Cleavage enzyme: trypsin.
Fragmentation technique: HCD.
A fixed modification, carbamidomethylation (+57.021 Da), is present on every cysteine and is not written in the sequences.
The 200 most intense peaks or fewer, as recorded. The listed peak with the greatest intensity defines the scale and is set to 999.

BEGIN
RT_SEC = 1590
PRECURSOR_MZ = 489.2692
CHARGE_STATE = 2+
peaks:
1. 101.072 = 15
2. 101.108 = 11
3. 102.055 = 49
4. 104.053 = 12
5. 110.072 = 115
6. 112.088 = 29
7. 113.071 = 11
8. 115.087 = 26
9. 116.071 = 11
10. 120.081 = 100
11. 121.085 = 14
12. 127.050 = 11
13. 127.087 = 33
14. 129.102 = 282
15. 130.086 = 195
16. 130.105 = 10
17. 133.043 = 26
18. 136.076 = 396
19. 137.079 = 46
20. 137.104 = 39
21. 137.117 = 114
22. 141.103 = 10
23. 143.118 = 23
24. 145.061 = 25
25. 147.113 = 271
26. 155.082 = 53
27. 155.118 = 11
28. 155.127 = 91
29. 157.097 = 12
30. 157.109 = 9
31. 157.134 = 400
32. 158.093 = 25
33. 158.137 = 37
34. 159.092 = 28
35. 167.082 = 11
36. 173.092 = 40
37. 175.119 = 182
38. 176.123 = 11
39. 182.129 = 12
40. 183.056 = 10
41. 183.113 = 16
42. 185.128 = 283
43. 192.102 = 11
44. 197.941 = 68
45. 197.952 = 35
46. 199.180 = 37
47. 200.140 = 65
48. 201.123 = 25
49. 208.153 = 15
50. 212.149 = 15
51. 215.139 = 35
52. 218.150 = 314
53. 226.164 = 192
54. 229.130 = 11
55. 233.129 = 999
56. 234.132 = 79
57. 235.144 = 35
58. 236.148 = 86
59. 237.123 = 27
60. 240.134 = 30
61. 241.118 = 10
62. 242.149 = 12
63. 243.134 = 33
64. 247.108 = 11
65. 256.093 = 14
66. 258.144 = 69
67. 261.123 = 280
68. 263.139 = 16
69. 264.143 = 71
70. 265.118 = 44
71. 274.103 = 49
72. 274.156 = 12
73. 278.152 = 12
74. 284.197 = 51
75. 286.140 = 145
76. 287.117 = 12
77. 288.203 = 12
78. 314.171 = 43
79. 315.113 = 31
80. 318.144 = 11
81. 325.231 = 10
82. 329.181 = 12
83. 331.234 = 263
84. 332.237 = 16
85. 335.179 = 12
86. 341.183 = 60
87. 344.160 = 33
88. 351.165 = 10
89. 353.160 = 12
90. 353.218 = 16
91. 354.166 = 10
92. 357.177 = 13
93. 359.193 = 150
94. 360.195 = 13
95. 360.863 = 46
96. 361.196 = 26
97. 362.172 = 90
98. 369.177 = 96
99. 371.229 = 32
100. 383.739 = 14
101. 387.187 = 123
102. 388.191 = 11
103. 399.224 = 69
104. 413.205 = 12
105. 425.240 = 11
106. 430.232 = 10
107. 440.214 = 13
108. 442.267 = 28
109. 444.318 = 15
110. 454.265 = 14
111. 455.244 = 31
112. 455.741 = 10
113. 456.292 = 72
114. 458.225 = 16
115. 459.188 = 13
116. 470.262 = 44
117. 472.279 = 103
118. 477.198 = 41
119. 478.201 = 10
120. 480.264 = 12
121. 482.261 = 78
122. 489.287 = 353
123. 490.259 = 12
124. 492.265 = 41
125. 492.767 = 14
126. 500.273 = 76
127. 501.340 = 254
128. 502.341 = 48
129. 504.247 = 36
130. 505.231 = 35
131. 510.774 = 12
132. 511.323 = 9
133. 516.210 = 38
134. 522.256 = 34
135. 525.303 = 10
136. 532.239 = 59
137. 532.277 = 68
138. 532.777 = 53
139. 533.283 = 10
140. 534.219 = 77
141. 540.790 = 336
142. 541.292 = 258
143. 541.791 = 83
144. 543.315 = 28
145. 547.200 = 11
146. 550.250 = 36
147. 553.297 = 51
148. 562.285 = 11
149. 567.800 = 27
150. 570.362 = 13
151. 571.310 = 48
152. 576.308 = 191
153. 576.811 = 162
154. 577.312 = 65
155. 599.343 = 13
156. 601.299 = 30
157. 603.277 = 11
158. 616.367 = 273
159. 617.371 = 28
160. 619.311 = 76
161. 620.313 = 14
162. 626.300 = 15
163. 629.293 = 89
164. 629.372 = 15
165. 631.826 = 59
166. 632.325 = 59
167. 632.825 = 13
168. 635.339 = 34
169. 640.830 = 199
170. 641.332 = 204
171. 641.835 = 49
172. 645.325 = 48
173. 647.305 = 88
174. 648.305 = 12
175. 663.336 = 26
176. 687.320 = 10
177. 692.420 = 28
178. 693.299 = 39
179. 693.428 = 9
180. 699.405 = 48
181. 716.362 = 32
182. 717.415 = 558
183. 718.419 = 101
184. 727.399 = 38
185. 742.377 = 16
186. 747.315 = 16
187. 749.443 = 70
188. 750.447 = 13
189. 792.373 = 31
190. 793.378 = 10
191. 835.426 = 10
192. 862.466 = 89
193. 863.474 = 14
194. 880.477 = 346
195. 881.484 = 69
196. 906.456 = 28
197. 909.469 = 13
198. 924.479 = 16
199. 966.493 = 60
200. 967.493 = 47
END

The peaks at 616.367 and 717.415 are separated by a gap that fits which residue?
The peaks are 101.048 apart, matching threonine (T) with residue mass 101.048.

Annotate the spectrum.
y1 (147.113), y2 (218.150), y3 (331.234), y4 (444.318), y5 (501.340), y6 (616.367), y7 (717.415), y8 (880.477), b2 (261.123), b3 (362.172), b4 (477.198), b5 (534.219), b6 (647.305), y1-H2O (129.102), y1-NH3 (130.086), y2-H2O (200.140), y2-NH3 (201.123), y6-NH3 (599.343), y7-H2O (699.405), y8-H2O (862.466), b3-H2O (344.160), b4-H2O (459.188), b5-H2O (516.210), b6-H2O (629.293), b7-H2O (742.377), a2 (233.129), a6 (619.311), precursor-H2O++ (480.264), int IA-CO (157.134), int IA (185.128), int YT-CO (237.123), int YT-H2O (247.108), int TN(+0.98)G-H2O (256.093), int YT (265.118), int TN(+0.98)G (274.103), int GII (284.197), int N(+0.98)GI (286.140), int TN(+0.98)GI (387.187), int N(+0.98)GII (399.224), imm. K (101.108), imm. Y (136.076), y1-H2O isotope (130.105), imm. Y isotope (137.079), int IA-CO isotope (158.137), a2 isotope (234.132), y3 isotope (332.237), int TN(+0.98)GI isotope (388.191), b4 isotope (478.201), y5 isotope (502.341), y6 isotope (617.371), a6 isotope (620.313), b6 isotope (648.305), y7 isotope (718.419), y8-H2O isotope (863.474), y8 isotope (881.484)

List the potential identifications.
PYTN(+0.98)GIIAK, 0.99

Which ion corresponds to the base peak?
The m/z 233.129 peak is a2, meaning the first 2 residues (PY), charge 1+, minus CO.

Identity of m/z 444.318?
That's y4 at m/z 444.318, in other words the last 4 residues (IIAK), charge 1+.